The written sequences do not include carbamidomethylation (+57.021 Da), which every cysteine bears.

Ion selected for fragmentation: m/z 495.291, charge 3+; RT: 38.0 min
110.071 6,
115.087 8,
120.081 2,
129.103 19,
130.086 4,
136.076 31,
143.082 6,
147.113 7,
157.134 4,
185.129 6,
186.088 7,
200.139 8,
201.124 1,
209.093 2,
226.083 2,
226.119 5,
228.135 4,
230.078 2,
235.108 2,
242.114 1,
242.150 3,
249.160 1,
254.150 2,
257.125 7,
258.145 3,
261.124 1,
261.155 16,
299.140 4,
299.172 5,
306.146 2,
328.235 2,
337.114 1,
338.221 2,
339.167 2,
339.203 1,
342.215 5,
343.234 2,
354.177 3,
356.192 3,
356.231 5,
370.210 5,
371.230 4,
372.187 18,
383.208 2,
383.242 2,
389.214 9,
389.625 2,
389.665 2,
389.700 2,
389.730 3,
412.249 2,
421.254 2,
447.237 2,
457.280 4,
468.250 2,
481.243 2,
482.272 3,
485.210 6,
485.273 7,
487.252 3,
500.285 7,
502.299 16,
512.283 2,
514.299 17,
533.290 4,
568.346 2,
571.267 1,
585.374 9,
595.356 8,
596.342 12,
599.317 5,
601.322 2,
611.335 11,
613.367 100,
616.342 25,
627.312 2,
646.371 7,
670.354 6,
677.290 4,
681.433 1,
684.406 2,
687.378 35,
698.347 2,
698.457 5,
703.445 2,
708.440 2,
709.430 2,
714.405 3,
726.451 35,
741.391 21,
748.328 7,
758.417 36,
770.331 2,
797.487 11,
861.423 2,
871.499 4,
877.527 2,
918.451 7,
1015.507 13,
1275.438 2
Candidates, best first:
1. KNITGVIAANIQNK (confidence 0.99)
Explained intensity: 73%
Bond coverage: 11 of 13
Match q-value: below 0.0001
Protein match: Do family serine endopeptidase (FUT82_02860, A0A0B7GXS8)
Location: 429-442
Precursor neutral mass: 1482.851 Da
Peak labels: 147.11: y1 | 261.16: y2 | 389.21: y3 | 502.30: y4 | 616.34: y5 | 687.38: y6 | 758.42: y7 | 871.50: y8 | 356.23: b3 | 457.28: b4 | 514.30: b5 | 613.37: b6 | 726.45: b7 | 797.49: b8 | 129.10: y1-H2O | 130.09: y1-NH3 | 372.19: y3-NH3 | 485.27: y4-NH3 | 599.32: y5-NH3 | 670.35: y6-NH3 | 741.39: y7-NH3 | 226.12: b2-NH3 | 338.22: b3-H2O | 339.20: b3-NH3 | 595.36: b6-H2O | 596.34: b6-NH3 | 708.44: b7-H2O | 709.43: b7-NH3 | 328.24: a3 | 585.37: a6 | 698.46: a7 | 115.09: AA-CO internal | 143.08: AA internal | 157.13: IA-CO internal | 185.13: IA internal | 186.09: AN internal | 200.14: NI-CO internal | 228.14: NI internal | 242.15: IQ internal | 257.13: AAN internal | 258.15: TGV internal | 299.17: ANI internal | 356.19: NIQ internal | 370.21: IAAN internal | 371.23: ITGV internal

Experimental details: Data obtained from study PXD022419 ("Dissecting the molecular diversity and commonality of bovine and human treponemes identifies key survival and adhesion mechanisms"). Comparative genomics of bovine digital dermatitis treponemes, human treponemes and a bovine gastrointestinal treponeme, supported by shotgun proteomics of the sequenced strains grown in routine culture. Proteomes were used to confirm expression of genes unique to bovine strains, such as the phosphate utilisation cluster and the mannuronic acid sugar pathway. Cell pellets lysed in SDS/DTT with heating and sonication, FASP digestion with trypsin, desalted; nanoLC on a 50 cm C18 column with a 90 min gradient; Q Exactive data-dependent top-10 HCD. Recorded for this sample: organism: Treponema phagedenis; material: cell pellet. The digest was prepared with trypsin. Acquired on Q Exactive.